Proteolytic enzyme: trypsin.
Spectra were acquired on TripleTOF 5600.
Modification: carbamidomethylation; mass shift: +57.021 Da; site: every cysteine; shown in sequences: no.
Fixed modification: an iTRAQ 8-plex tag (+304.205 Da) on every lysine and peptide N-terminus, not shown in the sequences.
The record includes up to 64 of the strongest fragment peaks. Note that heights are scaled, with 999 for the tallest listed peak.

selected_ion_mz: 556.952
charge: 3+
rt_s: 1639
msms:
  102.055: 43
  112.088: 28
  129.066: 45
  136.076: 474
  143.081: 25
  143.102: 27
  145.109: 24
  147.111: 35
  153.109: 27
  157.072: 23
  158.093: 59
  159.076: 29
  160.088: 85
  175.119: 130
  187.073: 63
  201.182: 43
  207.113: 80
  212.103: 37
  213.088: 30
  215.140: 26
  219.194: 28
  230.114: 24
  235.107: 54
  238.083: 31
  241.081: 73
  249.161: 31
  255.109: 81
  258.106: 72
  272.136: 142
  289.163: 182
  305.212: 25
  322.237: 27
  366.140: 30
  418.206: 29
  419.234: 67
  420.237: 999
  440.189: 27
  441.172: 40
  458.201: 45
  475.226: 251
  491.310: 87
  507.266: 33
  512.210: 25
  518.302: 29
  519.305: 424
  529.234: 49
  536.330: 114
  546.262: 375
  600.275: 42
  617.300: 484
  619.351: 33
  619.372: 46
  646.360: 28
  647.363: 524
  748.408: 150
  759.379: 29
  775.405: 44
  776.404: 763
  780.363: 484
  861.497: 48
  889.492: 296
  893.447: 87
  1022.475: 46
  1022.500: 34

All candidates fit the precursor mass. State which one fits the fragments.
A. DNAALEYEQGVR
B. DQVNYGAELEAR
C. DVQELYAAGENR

(C)

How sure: 99%
Annotation:
102.055: immonium E
112.088: immonium R-NH3
129.066: internal-AG
136.076: immonium Y
143.081: internal-AA
158.093: y1-NH3
159.076: internal-GE-CO
175.119: y1
187.073: internal-GE
207.113: internal-YA-CO
230.114: internal-QE-CO
235.107: internal-YA
258.106: internal-QE
272.136: y2-NH3
289.163: y2
305.212: intact tag
418.206: y3
420.237: b1
458.201: y4-NH3
475.226: y4
491.310: a2
519.305: b2
529.234: y5-NH3
546.262: y5
600.275: y6-NH3
617.300: y6
619.372: a3
647.363: b3
748.408: a4
759.379: b4-NH3
776.404: b4
780.363: y7
861.497: a5
889.492: b5
893.447: y8
1022.500: y9